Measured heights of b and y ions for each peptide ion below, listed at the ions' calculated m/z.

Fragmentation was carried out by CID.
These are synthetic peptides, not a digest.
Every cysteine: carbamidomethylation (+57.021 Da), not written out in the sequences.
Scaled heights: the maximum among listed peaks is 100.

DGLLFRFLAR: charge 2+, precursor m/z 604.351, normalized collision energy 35
(286.140, 2) b3
(506.309, 2) y4
(546.837, 100) y9²⁺
(962.546, 1) b8
(1033.583, 5) b9

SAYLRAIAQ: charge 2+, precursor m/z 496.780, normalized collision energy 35
(147.076, 7) y1
(159.076, 2) b2
(218.114, 42) y2
(322.140, 7) b3
(331.198, 4) y3
(388.227, 5) b7²⁺
(402.235, 13) y4
(417.745, 58) y7²⁺
(423.745, 11) b8²⁺
(435.224, 10) b4
(453.264, 12) y8²⁺
(558.336, 14) y5
(591.325, 11) b5
(662.362, 6) b6
(671.420, 16) y6
(775.446, 100) b7
(834.483, 17) y7
(846.483, 53) b8

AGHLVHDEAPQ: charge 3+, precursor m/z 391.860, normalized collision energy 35
(129.066, 2) b2
(147.076, 2) y1
(244.129, 5) y2
(348.651, 9) y6²⁺
(365.685, 4) b7²⁺
(379.209, 1) b4
(430.206, 2) b8²⁺
(444.209, 2) y4
(465.725, 100) b9²⁺
(514.251, 14) b10²⁺
(523.257, 16) y9²⁺
(930.443, 2) b9

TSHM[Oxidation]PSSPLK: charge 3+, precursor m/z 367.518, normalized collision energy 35
(130.602, 5) y2²⁺
(147.113, 8) y1
(179.128, 7) y3²⁺
(189.087, 7) b2
(222.644, 3) y4²⁺
(237.094, 14) b4²⁺
(260.197, 2) y2
(285.621, 8) b5²⁺
(314.687, 15) y6²⁺
(326.146, 8) b3
(329.137, 31) b6²⁺
(357.250, 36) y3
(372.653, 2) b7²⁺
(388.205, 10) y7²⁺
(421.179, 5) b8²⁺
(444.282, 63) y4
(456.734, 34) y8²⁺
(473.181, 14) b4
(477.721, 7) b9²⁺
(500.250, 100) y9²⁺
(531.314, 7) y5
(628.366, 17) y6
(744.298, 2) b7
(775.402, 2) y7

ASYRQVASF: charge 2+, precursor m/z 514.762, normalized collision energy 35
(159.076, 3) b2
(166.086, 26) y1
(253.118, 64) y2
(324.155, 17) y3
(353.188, 2) b6²⁺
(388.706, 5) b7²⁺
(423.224, 33) y4
(432.222, 41) b8²⁺
(435.727, 4) y7²⁺
(478.241, 4) b4
(479.243, 3) y8²⁺
(551.282, 2) y5
(606.299, 5) b5
(705.368, 53) b6
(707.383, 3) y6
(776.405, 100) b7
(863.437, 37) b8
(870.447, 4) y7

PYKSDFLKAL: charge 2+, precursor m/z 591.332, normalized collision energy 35
(203.139, 5) y2
(261.123, 14) b2
(331.234, 9) y3
(389.218, 9) b3
(426.219, 3) b7²⁺
(444.318, 4) y4
(461.274, 8) y8²⁺
(476.250, 6) b4
(490.266, 41) b8²⁺
(525.785, 100) b9²⁺
(542.805, 8) y9²⁺
(591.386, 1) y5
(706.413, 4) y6
(738.346, 4) b6
(793.445, 20) y7
(851.430, 34) b7
(921.540, 35) y8
(979.525, 10) b8
(1050.562, 2) b9
(1084.604, 3) y9

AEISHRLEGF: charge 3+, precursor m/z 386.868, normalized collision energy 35
(166.086, 6) y1
(201.087, 12) b2
(223.108, 2) y2
(379.701, 3) y6²⁺
(404.227, 2) b7²⁺
(423.217, 7) y7²⁺
(468.749, 5) b8²⁺
(479.759, 100) y8²⁺
(497.259, 25) b9²⁺
(544.280, 20) y9²⁺

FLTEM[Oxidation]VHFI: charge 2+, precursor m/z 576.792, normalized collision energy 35
(261.160, 31) b2
(279.170, 9) y2
(362.207, 9) b3
(396.191, 2) y6²⁺
(416.229, 18) y3
(437.710, 10) b7²⁺
(446.715, 38) y7²⁺
(491.250, 8) b4
(503.257, 12) y8²⁺
(511.244, 45) b8²⁺
(515.298, 9) y4
(638.285, 8) b5
(662.333, 9) y5
(737.354, 7) b6
(791.376, 15) y6
(874.413, 9) b7
(892.423, 100) y7
(1005.507, 2) y8
(1021.481, 7) b8

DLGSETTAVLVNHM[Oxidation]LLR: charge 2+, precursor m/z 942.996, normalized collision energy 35
(401.287, 7) y3
(548.323, 7) y4
(603.262, 3) b6
(685.381, 17) y5
(692.392, 14) y12²⁺
(704.310, 7) b7
(775.347, 17) b8
(799.424, 69) y6
(800.430, 31) y14²⁺
(828.941, 28) y15²⁺
(874.415, 24) b9
(885.483, 55) y16²⁺
(898.493, 59) y7
(987.499, 14) b10
(1011.577, 100) y8
(1086.568, 10) b11
(1110.645, 48) y9
(1181.682, 28) y10
(1282.730, 17) y11
(1337.670, 7) b13
(1383.778, 10) y12
(1484.705, 3) b14
(1710.873, 7) b16

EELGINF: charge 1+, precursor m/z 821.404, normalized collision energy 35
(259.092, 3) b2
(280.129, 11) y2
(372.177, 10) b3
(393.213, 10) y3
(429.198, 18) b4
(450.235, 13) y4
(542.282, 100) b5
(563.319, 66) y5
(656.325, 52) b6
(692.361, 1) y6

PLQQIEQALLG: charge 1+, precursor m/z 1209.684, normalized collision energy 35
(467.261, 2) b4
(580.345, 5) b5
(709.388, 7) b6
(837.446, 10) b7
(908.484, 26) b8
(1021.568, 61) b9
(1134.652, 100) b10